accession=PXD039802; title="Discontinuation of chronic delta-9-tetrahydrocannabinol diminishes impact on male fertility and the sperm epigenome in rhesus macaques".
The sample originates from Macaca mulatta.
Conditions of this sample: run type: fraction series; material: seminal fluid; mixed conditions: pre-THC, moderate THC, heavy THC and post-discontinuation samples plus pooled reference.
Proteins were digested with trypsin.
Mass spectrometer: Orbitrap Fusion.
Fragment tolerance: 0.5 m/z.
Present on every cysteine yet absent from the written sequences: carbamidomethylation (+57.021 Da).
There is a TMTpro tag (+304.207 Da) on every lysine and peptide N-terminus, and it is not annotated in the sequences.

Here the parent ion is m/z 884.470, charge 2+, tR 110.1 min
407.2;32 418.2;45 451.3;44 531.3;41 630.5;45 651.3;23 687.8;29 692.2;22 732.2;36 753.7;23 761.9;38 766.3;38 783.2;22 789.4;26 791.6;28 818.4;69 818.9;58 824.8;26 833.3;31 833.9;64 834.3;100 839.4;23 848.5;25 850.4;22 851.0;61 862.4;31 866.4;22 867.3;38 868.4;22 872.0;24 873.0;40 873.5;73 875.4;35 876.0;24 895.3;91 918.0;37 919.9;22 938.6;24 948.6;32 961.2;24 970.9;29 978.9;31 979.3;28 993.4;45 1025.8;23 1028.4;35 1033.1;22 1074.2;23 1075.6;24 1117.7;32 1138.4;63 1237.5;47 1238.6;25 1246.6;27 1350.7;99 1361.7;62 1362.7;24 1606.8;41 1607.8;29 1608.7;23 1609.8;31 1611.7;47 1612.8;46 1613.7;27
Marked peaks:
407.2: y3 +TMR
651.3: y5 +ED
895.3: y7 +IM
1138.4: y9 +QD
1237.5: y10 +V
1350.7: y11 +L
418.2: b1 +L
531.3: b2 +L
630.5: b3 +V
873.5: b5 +QD
1117.7: b7 +IM
1246.6: b8 +E
1361.7: b9 +D
875.4: p-H2O²⁺
1238.6: y10 iso1
1362.7: b9 iso1
First choice: LLVQDIMEDTMR, probability 99%
Precursor neutral mass: 1766.925 Da | Stretches of unproven order: Q4-D5, I6-M7, T10-R12